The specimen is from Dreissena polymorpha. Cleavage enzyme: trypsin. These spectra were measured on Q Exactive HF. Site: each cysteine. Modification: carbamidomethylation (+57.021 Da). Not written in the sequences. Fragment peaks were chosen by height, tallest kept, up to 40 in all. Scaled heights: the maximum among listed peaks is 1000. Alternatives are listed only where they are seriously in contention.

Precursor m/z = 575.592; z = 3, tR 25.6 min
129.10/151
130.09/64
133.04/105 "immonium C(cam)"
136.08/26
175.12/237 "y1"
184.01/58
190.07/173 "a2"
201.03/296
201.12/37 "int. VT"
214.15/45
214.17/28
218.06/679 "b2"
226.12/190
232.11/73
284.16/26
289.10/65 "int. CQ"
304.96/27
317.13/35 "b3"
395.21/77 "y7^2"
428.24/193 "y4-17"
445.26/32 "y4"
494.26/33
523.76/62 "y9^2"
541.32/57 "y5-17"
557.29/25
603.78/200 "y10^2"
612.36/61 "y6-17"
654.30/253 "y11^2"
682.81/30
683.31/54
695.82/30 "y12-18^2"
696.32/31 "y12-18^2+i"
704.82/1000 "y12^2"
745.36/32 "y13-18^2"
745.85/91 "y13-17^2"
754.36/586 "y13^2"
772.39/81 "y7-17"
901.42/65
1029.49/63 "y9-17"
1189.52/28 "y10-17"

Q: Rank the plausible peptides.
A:
- GCVTTCQECAIGGRR 99%

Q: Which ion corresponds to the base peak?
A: Identity of m/z 704.82: y12^2 - the last 12 residues (TTCQECAIGGRR), charge 2+.

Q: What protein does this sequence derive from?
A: Uncharacterized protein (DPMN_031324, A0A9D4RH80), residues 1733 to 1747.